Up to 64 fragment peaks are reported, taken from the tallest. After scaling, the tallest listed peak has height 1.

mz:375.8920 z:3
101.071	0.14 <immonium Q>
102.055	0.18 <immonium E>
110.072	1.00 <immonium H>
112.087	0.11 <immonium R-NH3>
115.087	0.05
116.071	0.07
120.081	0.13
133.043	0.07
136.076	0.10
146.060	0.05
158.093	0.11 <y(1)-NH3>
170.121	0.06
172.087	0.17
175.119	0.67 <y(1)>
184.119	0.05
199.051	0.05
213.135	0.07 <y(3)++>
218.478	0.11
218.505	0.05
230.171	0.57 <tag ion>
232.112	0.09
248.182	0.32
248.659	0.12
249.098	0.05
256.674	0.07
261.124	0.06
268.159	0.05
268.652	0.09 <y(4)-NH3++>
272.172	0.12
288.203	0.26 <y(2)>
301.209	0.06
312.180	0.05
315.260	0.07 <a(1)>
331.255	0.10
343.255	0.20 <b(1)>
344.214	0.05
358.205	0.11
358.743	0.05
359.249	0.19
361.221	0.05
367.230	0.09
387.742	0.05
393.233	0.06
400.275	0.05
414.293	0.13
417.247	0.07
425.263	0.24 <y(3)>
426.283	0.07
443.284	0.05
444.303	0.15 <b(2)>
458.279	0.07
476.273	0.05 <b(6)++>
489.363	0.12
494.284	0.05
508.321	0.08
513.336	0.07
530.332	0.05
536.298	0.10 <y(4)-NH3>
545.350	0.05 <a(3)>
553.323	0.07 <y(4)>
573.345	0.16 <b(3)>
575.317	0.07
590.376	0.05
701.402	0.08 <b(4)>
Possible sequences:
1. [TMT6plex]-ITEQHLR 50%
2. [TMT6plex]-LTEQHLR 50%

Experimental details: Species sampled: Rattus norvegicus. Conditions of this sample: material: adenohypophysis; multiplexed conditions: negative control and GnRH (gonadorelin) treated. The digest was prepared with trypsin. Fragmentation by HCD; spectra measured on Q Exactive HF.